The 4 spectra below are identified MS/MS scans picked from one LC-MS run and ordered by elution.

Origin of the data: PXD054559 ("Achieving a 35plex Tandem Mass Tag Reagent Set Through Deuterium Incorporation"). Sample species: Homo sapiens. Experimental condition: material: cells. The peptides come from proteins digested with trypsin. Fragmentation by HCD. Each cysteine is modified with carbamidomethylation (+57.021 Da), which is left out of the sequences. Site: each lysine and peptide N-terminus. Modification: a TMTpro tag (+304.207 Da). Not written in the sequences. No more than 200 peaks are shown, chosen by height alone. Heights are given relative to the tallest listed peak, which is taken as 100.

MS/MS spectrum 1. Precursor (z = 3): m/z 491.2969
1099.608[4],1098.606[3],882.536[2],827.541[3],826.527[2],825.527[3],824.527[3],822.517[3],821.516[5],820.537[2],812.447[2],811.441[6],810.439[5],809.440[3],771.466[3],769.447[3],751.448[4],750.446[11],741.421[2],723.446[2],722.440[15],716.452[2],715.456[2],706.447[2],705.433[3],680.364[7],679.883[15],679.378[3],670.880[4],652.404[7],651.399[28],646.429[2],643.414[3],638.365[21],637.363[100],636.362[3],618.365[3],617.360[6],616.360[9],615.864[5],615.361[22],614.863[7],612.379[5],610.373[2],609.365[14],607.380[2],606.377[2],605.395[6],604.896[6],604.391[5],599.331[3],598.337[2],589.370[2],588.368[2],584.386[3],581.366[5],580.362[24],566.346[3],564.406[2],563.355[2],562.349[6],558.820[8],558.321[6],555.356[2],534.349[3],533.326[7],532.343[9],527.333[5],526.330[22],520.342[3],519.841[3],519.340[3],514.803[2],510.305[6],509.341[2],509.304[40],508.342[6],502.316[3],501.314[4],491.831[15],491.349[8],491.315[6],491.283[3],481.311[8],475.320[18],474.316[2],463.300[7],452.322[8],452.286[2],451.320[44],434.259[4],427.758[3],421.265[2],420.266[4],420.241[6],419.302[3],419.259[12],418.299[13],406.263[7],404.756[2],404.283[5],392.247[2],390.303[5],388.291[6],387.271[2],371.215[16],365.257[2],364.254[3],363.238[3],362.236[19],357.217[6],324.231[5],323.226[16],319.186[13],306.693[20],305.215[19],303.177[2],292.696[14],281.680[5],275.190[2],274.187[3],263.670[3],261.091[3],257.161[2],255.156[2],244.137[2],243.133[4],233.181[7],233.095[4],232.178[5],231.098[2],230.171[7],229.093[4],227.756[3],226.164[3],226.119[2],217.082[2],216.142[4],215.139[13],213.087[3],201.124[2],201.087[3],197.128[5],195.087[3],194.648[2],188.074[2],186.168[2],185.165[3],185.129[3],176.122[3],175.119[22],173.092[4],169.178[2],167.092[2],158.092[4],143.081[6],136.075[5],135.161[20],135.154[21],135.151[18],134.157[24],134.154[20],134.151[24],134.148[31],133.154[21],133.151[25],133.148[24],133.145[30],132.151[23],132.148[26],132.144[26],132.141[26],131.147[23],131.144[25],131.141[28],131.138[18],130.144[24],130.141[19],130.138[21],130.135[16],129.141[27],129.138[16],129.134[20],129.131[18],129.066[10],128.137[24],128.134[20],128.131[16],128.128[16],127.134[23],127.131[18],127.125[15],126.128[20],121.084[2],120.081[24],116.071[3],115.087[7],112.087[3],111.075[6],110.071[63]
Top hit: GFQIAAEK, almost certain
Share of listed intensity explained: 61%
Protein match: Iron-responsive element-binding protein 2 (IREB2, P48200)
Protein's organism: Homo sapiens
Peaks accounted for: 120.081 = imm(F) | 121.084 = imm(F)+i | 126.128 = reporter ion | 127.125 = reporter ion | 127.131 = reporter ion | 127.134 = reporter ion | 128.128 = reporter ion | 128.131 = reporter ion | 128.134 = reporter ion | 128.137 = reporter ion | 129.131 = reporter ion | 129.134 = reporter ion | 129.138 = reporter ion | 129.141 = reporter ion | 130.135 = reporter ion | 130.138 = reporter ion | 130.141 = reporter ion | 130.144 = reporter ion | 131.138 = reporter ion | 131.141 = reporter ion | 131.144 = reporter ion | 131.147 = reporter ion | 132.141 = reporter ion | 132.144 = reporter ion | 132.148 = reporter ion | 132.151 = reporter ion | 133.145 = reporter ion | 133.148 = reporter ion | 133.151 = reporter ion | 133.154 = reporter ion | 134.148 = reporter ion | 134.151 = reporter ion | 134.154 = reporter ion | 134.157 = reporter ion | 135.151 = reporter ion | 135.154 = reporter ion | 135.161 = reporter ion | 226.164 = y1²⁺ | 281.680 = y2-H2O²⁺ | 305.215 = tag ion | 362.236 = b1 | 363.238 = b1+i | 451.320 = y1 | 452.322 = y1+i | 481.311 = a2 | 509.304 = b2 | 510.305 = b2+i | 562.349 = y2-H2O | 563.355 = y2-H2O+i | 580.362 = y2 | 581.366 = y2+i | 609.365 = a3 | 610.373 = a3+i | 637.363 = b3 | 638.365 = b3+i | 651.399 = y3 | 652.404 = y3+i | 722.440 = y4 | 723.446 = y4+i | 750.446 = b4 | 751.448 = b4+i

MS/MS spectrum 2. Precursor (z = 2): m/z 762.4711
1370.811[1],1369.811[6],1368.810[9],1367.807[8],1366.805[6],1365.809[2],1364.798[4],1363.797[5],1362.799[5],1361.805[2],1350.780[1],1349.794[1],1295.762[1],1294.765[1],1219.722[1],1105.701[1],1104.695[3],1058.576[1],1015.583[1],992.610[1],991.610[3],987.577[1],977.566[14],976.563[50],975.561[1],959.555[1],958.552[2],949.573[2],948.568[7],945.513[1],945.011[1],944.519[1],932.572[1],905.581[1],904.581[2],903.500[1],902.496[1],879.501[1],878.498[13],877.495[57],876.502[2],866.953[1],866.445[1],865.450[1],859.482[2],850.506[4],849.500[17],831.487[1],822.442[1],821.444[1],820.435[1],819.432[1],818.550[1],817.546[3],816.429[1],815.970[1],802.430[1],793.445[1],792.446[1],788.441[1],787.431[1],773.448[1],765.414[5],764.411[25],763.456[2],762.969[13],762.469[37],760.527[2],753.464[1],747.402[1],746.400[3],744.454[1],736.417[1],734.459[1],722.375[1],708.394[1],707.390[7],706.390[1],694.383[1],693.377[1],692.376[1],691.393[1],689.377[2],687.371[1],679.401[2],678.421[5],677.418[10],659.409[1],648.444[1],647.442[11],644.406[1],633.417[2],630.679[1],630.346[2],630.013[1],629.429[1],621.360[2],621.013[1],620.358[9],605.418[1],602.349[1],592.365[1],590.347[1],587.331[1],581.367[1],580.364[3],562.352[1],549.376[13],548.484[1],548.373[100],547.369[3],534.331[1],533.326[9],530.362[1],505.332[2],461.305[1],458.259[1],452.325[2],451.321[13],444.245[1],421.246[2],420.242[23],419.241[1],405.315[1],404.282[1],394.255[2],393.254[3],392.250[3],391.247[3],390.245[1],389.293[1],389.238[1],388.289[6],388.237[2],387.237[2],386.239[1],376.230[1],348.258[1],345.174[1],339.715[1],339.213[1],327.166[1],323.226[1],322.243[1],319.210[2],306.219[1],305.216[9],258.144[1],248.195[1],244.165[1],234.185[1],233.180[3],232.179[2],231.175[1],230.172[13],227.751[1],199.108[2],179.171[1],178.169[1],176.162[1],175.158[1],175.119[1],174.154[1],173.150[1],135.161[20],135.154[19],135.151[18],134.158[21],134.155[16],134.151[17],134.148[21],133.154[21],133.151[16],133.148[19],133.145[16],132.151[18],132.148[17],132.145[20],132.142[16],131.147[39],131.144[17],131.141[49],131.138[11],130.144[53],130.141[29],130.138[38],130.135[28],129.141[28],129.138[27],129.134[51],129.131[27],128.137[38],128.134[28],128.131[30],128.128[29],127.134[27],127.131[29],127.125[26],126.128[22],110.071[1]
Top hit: DLSSGLVPK, almost certain
Share of listed intensity explained: 88%
Protein match: Transcription termination factor 2 (TTF2, Q9UNY4)
Protein's organism: Homo sapiens
Peaks accounted for: 126.128 = reporter ion | 127.125 = reporter ion | 127.131 = reporter ion | 127.134 = reporter ion | 128.128 = reporter ion | 128.131 = reporter ion | 128.134 = reporter ion | 128.137 = reporter ion | 129.131 = reporter ion | 129.134 = reporter ion | 129.138 = reporter ion | 129.141 = reporter ion | 130.135 = reporter ion | 130.138 = reporter ion | 130.141 = reporter ion | 130.144 = reporter ion | 131.138 = reporter ion | 131.141 = reporter ion | 131.144 = reporter ion | 131.147 = reporter ion | 132.142 = reporter ion | 132.145 = reporter ion | 132.148 = reporter ion | 132.151 = reporter ion | 133.145 = reporter ion | 133.148 = reporter ion | 133.151 = reporter ion | 133.154 = reporter ion | 134.148 = reporter ion | 134.151 = reporter ion | 134.155 = reporter ion | 134.158 = reporter ion | 135.151 = reporter ion | 135.154 = reporter ion | 135.161 = reporter ion | 258.144 = internal SGL | 305.216 = tag ion | 306.219 = tag ion+i | 345.174 = internal LSSG | 392.250 = a1 | 420.242 = b1 | 421.246 = b1+i | 451.321 = y1 | 452.325 = y1+i | 505.332 = a2 | 530.362 = y2-H2O | 533.326 = b2 | 534.331 = b2+i | 548.373 = y2 | 549.376 = y2+i | 592.365 = a3 | 602.349 = b3-H2O | 620.358 = b3 | 621.360 = b3+i | 629.429 = y3-H2O | 647.442 = y3 | 648.444 = y3+i | 689.377 = b4-H2O | 707.390 = b4 | 708.394 = b4+i | 736.417 = a5 | 746.400 = b5-H2O | 747.402 = b5-H2O+i | 753.464 = prec-H2O²⁺ | 760.527 = y4 | 762.469 = prec²⁺ | 762.969 = prec²⁺+i | 764.411 = b5 | 765.414 = b5+i | 817.546 = y5 | 818.550 = y5+i | 849.500 = a6 | 850.506 = a6+i | 859.482 = b6-H2O | 877.495 = b6 | 878.498 = b6+i | 879.501 = b6+2i | 904.581 = y6 | 905.581 = y6+i | 948.568 = a7 | 949.573 = a7+i | 958.552 = b7-H2O | 959.555 = b7-H2O+i | 976.563 = b7 | 977.566 = b7+i | 991.610 = y7 | 992.610 = y7+i | 1104.695 = y8 | 1105.701 = y8+i

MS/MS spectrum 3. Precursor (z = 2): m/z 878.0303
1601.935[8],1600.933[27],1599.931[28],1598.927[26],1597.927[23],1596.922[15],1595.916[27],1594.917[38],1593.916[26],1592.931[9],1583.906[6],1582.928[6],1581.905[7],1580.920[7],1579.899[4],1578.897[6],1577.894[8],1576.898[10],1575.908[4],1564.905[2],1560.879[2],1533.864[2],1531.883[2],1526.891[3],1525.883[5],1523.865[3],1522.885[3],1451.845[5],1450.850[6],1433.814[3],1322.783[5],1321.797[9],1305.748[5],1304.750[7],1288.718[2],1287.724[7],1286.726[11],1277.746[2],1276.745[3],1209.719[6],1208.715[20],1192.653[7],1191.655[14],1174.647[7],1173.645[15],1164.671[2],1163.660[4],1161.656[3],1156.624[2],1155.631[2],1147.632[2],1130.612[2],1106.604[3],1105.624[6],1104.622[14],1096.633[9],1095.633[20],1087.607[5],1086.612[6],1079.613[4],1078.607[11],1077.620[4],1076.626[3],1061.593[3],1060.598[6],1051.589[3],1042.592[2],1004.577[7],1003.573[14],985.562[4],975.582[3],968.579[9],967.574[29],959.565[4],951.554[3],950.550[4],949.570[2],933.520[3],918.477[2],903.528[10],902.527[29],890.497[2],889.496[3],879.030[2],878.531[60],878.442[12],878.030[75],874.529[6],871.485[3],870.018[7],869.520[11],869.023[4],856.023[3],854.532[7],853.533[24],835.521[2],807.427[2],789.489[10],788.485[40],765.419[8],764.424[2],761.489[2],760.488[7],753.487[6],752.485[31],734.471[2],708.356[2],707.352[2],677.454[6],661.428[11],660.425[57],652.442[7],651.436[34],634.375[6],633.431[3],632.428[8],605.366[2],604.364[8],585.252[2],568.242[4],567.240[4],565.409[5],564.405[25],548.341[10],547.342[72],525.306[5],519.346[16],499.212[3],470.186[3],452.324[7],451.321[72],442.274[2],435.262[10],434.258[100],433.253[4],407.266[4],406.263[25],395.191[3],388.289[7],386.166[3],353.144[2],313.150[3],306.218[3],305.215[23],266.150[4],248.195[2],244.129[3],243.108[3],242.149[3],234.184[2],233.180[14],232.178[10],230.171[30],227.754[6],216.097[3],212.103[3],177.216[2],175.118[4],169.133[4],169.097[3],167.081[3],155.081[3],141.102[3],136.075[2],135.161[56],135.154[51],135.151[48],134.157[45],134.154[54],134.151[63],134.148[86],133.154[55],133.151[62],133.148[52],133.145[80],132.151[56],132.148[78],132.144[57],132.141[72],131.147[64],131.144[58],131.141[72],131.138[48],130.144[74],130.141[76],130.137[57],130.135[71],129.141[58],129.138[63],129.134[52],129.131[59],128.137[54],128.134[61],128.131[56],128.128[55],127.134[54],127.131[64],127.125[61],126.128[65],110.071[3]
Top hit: EILQNTTSLK, almost certain
Share of listed intensity explained: 85%
Protein match: Small subunit processome component 20 homolog (UTP20, O75691)
Protein's organism: Homo sapiens
Peaks accounted for: 126.128 = reporter ion | 127.125 = reporter ion | 127.131 = reporter ion | 127.134 = reporter ion | 128.128 = reporter ion | 128.131 = reporter ion | 128.134 = reporter ion | 128.137 = reporter ion | 129.131 = reporter ion | 129.134 = reporter ion | 129.138 = reporter ion | 129.141 = reporter ion | 130.135 = reporter ion | 130.137 = reporter ion | 130.141 = reporter ion | 130.144 = reporter ion | 131.138 = reporter ion | 131.141 = reporter ion | 131.144 = reporter ion | 131.147 = reporter ion | 132.141 = reporter ion | 132.144 = reporter ion | 132.148 = reporter ion | 132.151 = reporter ion | 133.145 = reporter ion | 133.148 = reporter ion | 133.151 = reporter ion | 133.154 = reporter ion | 134.148 = reporter ion | 134.151 = reporter ion | 134.154 = reporter ion | 134.157 = reporter ion | 135.151 = reporter ion | 135.154 = reporter ion | 135.161 = reporter ion | 216.097 = internal NT | 242.149 = internal LQ | 243.108 = internal QN | 305.215 = tag ion | 306.218 = tag ion+i | 406.263 = a1 | 407.266 = a1+i | 434.258 = b1 | 435.262 = b1+i | 451.321 = y1 | 452.324 = y1+i | 519.346 = a2 | 547.342 = b2 | 548.341 = b2+i | 564.405 = y2 | 565.409 = y2+i | 632.428 = a3 | 633.431 = a3+i | 651.436 = y3 | 652.442 = y3+i | 660.425 = b3 | 661.428 = b3+i | 734.471 = y4-H2O | 752.485 = y4 | 753.487 = y4+i | 760.488 = a4 | 761.489 = a4+i | 788.485 = b4 | 789.489 = b4+i | 835.521 = y5-H2O | 853.533 = y5 | 854.532 = y5+i | 869.023 = prec-H2O²⁺ | 869.520 = prec-NH3²⁺ | 870.018 = prec-NH3²⁺+i | 874.529 = a5 | 878.030 = prec²⁺ | 878.531 = prec²⁺+i | 879.030 = prec²⁺+2i | 902.527 = b5 | 903.528 = b5+i | 949.570 = y6-H2O | 950.550 = y6-NH3 | 951.554 = y6-NH3+i | 967.574 = y6 | 968.579 = y6+i | 975.582 = a6 | 985.562 = b6-H2O | 1003.573 = b6 | 1004.577 = b6+i | 1076.626 = a7 | 1077.620 = y7-H2O | 1078.607 = y7-NH3 | 1079.613 = y7-NH3+i | 1086.612 = b7-H2O | 1087.607 = b7-H2O+i | 1095.633 = y7 | 1096.633 = y7+i | 1104.622 = b7 | 1105.624 = b7+i | 1163.660 = a8 | 1164.671 = a8+i | 1173.645 = b8-H2O | 1174.647 = b8-H2O+i | 1191.655 = b8 | 1192.653 = b8+i | 1208.715 = y8 | 1209.719 = y8+i | 1276.745 = a9 | 1277.746 = a9+i | 1286.726 = b9-H2O | 1287.724 = b9-H2O+i | 1288.718 = b9-H2O+2i | 1304.750 = b9 | 1305.748 = b9+i | 1321.797 = y9

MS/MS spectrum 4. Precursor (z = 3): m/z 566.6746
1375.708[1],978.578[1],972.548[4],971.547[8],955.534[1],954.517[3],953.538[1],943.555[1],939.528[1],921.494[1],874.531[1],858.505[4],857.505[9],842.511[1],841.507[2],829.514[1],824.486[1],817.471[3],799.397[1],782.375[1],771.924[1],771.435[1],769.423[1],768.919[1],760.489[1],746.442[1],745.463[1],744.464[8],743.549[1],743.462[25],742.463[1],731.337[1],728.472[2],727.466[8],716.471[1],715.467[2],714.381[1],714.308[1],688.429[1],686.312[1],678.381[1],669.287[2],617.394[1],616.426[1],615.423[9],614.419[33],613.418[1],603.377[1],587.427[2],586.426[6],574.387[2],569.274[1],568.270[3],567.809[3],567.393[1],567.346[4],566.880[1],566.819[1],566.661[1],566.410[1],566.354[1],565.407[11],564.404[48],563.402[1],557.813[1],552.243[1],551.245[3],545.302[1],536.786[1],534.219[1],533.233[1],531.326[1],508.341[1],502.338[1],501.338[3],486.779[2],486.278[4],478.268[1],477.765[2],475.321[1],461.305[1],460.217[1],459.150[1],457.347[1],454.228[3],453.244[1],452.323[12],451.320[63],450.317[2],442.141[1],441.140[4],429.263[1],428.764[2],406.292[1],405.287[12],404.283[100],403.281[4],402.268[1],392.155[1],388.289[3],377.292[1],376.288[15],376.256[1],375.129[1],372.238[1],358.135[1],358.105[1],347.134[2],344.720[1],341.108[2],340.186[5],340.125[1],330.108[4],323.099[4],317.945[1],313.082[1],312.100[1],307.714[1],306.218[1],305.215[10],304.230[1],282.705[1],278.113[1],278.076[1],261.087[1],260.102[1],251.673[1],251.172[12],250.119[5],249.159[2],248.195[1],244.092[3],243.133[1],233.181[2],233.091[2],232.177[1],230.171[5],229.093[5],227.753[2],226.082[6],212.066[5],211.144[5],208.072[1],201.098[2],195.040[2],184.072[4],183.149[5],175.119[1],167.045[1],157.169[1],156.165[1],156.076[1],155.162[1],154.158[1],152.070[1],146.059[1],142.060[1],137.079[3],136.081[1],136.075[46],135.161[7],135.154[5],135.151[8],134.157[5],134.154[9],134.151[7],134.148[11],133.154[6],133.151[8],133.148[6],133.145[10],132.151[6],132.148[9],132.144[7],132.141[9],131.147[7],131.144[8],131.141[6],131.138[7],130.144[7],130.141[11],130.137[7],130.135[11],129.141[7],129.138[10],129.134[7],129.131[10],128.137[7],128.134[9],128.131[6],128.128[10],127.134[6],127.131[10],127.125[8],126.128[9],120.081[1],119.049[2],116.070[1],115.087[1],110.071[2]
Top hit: VPLENNYLK, almost certain
Share of listed intensity explained: 83%
Protein match: Outer kinetochore KNL1 complex subunit KNL1 (KNL1, Q8NG31)
Protein's organism: Homo sapiens
Peaks accounted for: 126.128 = reporter ion | 127.125 = reporter ion | 127.131 = reporter ion | 127.134 = reporter ion | 128.128 = reporter ion | 128.131 = reporter ion | 128.134 = reporter ion | 128.137 = reporter ion | 129.131 = reporter ion | 129.134 = reporter ion | 129.138 = reporter ion | 129.141 = reporter ion | 130.135 = reporter ion | 130.137 = reporter ion | 130.141 = reporter ion | 130.144 = reporter ion | 131.138 = reporter ion | 131.141 = reporter ion | 131.144 = reporter ion | 131.147 = reporter ion | 132.141 = reporter ion | 132.144 = reporter ion | 132.148 = reporter ion | 132.151 = reporter ion | 133.145 = reporter ion | 133.148 = reporter ion | 133.151 = reporter ion | 133.154 = reporter ion | 134.148 = reporter ion | 134.151 = reporter ion | 134.154 = reporter ion | 134.157 = reporter ion | 135.151 = reporter ion | 135.154 = reporter ion | 135.161 = reporter ion | 136.075 = imm(Y) | 137.079 = imm(Y)+i | 183.149 = internal PL-CO | 201.098 = internal NN-CO | 211.144 = internal PL | 226.082 = internal EN-H2O | 229.093 = internal NN | 243.133 = internal LE | 244.092 = internal EN | 250.119 = internal NY-CO | 278.113 = internal NY | 282.705 = y2²⁺ | 305.215 = tag ion | 306.218 = tag ion+i | 340.125 = internal ENN-H2O | 340.186 = internal PLE | 358.135 = internal ENN | 376.288 = a1 | 377.292 = a1+i | 392.155 = internal NNY | 404.283 = b1 | 405.287 = b1+i | 406.292 = b1+2i | 451.320 = y1 | 452.323 = y1+i | 454.228 = internal PLEN | 501.338 = b2 | 502.338 = b2+i | 564.404 = y2 | 565.407 = y2+i | 566.410 = y2+2i | 568.270 = internal PLENN | 569.274 = internal PLENN+i | 586.426 = a3 | 587.427 = a3+i | 614.419 = b3 | 615.423 = b3+i | 616.426 = b3+2i | 715.467 = a4 | 716.471 = a4+i | 727.466 = y3 | 728.472 = y3+i | 731.337 = internal PLENNY | 743.462 = b4 | 744.464 = b4+i | 745.463 = b4+2i | 824.486 = y4-NH3 | 829.514 = a5 | 841.507 = y4 | 842.511 = y4+i | 857.505 = b5 | 858.505 = b5+i | 943.555 = a6 | 953.538 = b6-H2O | 954.517 = b6-NH3 | 971.547 = b6 | 972.548 = b6+i